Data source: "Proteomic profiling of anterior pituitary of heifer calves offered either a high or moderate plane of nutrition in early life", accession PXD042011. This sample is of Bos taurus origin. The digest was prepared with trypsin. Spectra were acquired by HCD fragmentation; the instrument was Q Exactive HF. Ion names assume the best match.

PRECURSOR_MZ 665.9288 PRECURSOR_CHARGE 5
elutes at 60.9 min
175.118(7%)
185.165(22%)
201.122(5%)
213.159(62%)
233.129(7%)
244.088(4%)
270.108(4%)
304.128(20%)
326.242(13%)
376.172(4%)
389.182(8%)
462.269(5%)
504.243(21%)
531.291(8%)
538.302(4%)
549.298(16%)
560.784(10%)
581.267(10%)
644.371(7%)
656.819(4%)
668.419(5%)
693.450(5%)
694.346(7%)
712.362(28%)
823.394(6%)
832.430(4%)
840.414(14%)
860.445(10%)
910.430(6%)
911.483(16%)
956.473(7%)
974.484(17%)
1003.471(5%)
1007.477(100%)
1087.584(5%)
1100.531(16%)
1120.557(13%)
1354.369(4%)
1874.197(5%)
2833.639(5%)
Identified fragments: 175.118 -> y1; 462.269 -> y4; 549.298 -> y5; 712.362 -> y6; 840.414 -> y7; 1003.471 -> y8; 1100.531 -> y9; 376.172 -> b3; 531.291 -> y5-H2O; 694.346 -> y6-H2O; 823.394 -> y7-NH3; 389.182 -> int PYQ
First choice: THHGFLTDATKNPEIIGETYPYQYSSSIR (prob. 0.90)
Calculated monoisotopic mass: 3324.6051 Da
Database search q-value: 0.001
From protein: FRAS1-related extracellular matrix protein 2 (FREM2, F1MFH3)